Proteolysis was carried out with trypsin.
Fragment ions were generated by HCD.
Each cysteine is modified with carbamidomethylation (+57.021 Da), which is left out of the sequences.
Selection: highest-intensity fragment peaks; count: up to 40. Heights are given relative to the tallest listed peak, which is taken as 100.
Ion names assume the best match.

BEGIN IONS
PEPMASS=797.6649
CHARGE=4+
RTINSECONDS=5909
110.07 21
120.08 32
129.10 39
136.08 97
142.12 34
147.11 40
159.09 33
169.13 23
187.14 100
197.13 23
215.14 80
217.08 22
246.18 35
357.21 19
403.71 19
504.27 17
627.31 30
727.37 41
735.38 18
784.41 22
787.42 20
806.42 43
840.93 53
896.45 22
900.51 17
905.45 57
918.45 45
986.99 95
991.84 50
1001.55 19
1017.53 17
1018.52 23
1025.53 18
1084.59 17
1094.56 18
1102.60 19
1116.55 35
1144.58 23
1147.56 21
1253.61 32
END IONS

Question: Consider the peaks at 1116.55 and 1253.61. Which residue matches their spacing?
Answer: gap=137.06; residue=histidine (H); residue mass=137.06

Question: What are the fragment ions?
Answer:
- y1, 147.11
- y2, 246.18
- y4, 504.27
- y9, 1116.55
- y10, 1253.61
- y10^2+, 627.31
- y12^2+, 727.37
- y14^2+, 840.93
- y15^2+, 905.45
- y16^2+, 986.99
- y19^2+, 1144.58
- y25^3+, 991.84
- y26^3+, 1025.53
- b2, 215.14
- b7, 787.42
- b8, 900.51
- b9, 1001.55
- b10, 1102.60
- y1-18, 129.10
- y3-18, 357.21
- y15-18^2+, 896.45
- b2-18, 197.13
- b10-18, 1084.59
- a2, 187.14
- int(SE), 217.08
- immonium H, 110.07
- immonium Y, 136.08

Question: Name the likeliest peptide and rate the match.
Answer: LTSELDKLTTLYENLSIHNQQLEEEVK
Match probability: 0.99

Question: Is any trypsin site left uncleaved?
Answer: Yes, 1: after K7.